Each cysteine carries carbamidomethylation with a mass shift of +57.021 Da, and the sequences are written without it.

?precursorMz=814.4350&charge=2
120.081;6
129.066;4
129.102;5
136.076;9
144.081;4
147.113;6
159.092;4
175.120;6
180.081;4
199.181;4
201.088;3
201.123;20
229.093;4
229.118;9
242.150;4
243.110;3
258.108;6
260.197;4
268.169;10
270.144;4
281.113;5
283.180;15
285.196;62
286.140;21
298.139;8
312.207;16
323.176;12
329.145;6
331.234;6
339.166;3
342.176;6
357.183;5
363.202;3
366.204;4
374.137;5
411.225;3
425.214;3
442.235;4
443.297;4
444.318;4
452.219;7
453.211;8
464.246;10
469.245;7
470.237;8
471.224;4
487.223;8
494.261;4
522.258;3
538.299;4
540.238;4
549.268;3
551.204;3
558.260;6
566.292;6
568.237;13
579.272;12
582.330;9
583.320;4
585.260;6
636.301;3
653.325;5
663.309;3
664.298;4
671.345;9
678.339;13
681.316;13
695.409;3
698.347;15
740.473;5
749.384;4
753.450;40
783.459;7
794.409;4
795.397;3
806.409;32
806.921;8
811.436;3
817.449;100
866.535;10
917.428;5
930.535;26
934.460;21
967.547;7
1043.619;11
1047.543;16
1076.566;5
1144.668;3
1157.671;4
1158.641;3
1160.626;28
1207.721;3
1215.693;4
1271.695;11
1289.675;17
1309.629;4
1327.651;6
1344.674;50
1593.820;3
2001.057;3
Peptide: DIGANNLIPM[Oxidation]EIALK
P(correct): 45%
Lower-ranked matches: DLGANNLIPM[Oxidation]EIALK, 45%
Annotated peaks for the first candidate:
147.113	y1
260.197	y2
331.234	y3
444.318	y4
817.449	y7
930.535	y8
1043.619	y9
1157.671	y10
1271.695	y11
229.118	b2
286.140	b3
471.224	b5
585.260	b6
698.347	b7
811.436	b8
129.102	y1-H2O
753.450	y7-CH4SO
866.535	y8-CH4SO
339.166	b4-H2O
453.211	b5-H2O
568.237	b6-NH3
681.316	b7-NH3
794.409	b8-NH3
201.123	a2
242.150	int(IGA)
243.110	int(GAN)
342.176	int(NNL)
374.137	int(PM[Oxidation]E)
487.223	int(IPM[Oxidation]E)
558.260	int(PM[Oxidation]EIA)
671.345	int(PM[Oxidation]EIAL)

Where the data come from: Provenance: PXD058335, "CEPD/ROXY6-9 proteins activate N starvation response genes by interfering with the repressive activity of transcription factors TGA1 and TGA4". Species sampled: Arabidopsis thaliana. Recorded for this sample: strain: Col-0; material: root; treatment: biotin 150 µM, 1 h; extract: streptavidin pull-down of biotinylated proteins. The digesting enzyme was trypsin. MS/MS acquired on Q Exactive HF. Fragment m/z values are singly charged equivalents where a charge could be assigned, and as recorded otherwise.